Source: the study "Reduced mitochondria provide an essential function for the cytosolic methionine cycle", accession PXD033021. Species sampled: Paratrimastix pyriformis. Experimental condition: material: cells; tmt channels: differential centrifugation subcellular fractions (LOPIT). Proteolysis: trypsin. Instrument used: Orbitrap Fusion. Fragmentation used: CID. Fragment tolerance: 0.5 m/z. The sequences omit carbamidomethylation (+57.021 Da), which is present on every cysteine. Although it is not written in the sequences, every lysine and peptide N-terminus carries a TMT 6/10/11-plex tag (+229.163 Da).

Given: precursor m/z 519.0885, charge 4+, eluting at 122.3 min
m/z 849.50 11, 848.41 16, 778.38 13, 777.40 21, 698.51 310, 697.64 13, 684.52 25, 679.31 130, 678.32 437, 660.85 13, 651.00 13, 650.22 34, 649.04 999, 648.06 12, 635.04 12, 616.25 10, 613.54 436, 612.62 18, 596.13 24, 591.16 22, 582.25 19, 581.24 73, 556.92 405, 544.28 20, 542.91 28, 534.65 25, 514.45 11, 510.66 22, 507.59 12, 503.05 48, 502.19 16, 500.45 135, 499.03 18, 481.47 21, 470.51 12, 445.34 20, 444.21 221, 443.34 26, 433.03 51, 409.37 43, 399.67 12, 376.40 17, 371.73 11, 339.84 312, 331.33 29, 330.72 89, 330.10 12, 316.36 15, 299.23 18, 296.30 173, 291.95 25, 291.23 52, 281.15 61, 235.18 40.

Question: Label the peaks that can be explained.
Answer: 444.21: y(4); 581.24: y(5); 291.23: y(5)^2; 678.32: y(6); 339.84: y(6)^2; 777.40: y(7); 481.47: y(9)^2; 500.45: b(5)^2; 556.92: b(6)^2; 613.54: b(7)^2; 649.04: b(8)^2; 698.51: b(9)^2; 445.34: y(4)+i; 582.25: y(5)+i; 679.31: y(6)+i; 778.38: y(7)+i

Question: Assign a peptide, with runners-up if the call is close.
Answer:
1) KALDLILAVPHGVLR, almost certain, 99%

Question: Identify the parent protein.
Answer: Aminoacyl-histidine dipeptidase (PAPYR_4967, A0ABQ8UIW2), residues 328 to 342.